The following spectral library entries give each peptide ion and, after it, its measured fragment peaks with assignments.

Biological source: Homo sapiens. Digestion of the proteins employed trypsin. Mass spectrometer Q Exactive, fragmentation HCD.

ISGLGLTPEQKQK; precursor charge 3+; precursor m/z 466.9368
104.053=6
110.071=6
120.081=14
129.102=26 y1-18
130.086=7 y1-17
143.118=22 internal GL-28
147.112=12 y1
171.113=16 internal GL
173.055=8
173.128=28 a2
201.123=17 b2
228.134=17 internal GLG
230.077=21
235.107=47
239.149=5
240.134=19 b3-18
257.160=8 y2-18
258.144=17 b3
263.102=18
272.160=9 internal GLT
275.170=5 y2
283.139=5
297.155=6
301.150=11
303.177=6
313.223=7
315.166=15 internal SGLG
326.207=5
345.213=6
355.161=11 internal PEQ
379.213=24 y6^2
400.254=12 a5
402.245=9
403.268=7 y3
428.249=8 b5
429.737=12 y7^2
442.265=35
473.282=25
483.256=12 internal PEQK
505.784=9 y9-18^2
511.287=7
514.789=15 y9^2
531.323=10 y4
543.312=5
553.295=7
554.300=7 b11-17^2
571.328=7 y10^2
599.842=5 y11^2
604.322=50
611.312=10 internal PEQKQ
634.352=9 y12-18^2
643.357=17 y12^2
660.366=8 y5
669.393=7
670.395=13
676.378=7
740.391=5 y6-17
757.418=100 y6
760.403=6
802.411=12
840.456=5 y7-18
858.466=47 y7
971.547=6 y8
1028.572=26 y9
Reliability: 99%

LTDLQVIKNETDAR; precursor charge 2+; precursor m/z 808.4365
101.071=28 imm(Q)
120.167=4
129.102=19
136.076=14
152.070=18
175.119=18 y1
197.092=4
197.129=5 b2-18
214.155=11
215.139=8 b2
242.149=13
246.156=47 y2
249.160=4
265.154=25
277.155=5
293.149=18
303.178=6
308.124=23
312.155=10 b3-18
330.165=26 b3
357.177=4 internal DLQ
415.255=6 a4
416.261=8
421.207=53
443.249=7 b4
458.225=6 internal TDLQ
462.232=5 y4
500.282=11
557.292=6
571.306=10 b5
587.316=5 y10^2
591.275=4 y5
628.377=4
631.350=11
643.858=9 y11^2
652.830=7
653.334=9
670.375=15 b6
701.368=11 y12^2
705.314=23 y6
732.399=9
751.895=6 y13^2
752.400=6 y13^2 iso1
787.072=4
789.419=56
791.438=15
799.429=5 precursor-18^2
799.927=9 precursor-17^2
833.409=34 y7
904.522=8
918.462=50
946.493=45 y8
1017.613=5
1045.562=43 y9
1064.513=6
1081.524=100
1156.600=6 y10-17
1173.622=23 y10
1194.610=46
1305.644=9
1322.668=15
1370.713=11 b12
1401.741=5 y12
1502.746=6
Reliability: 99%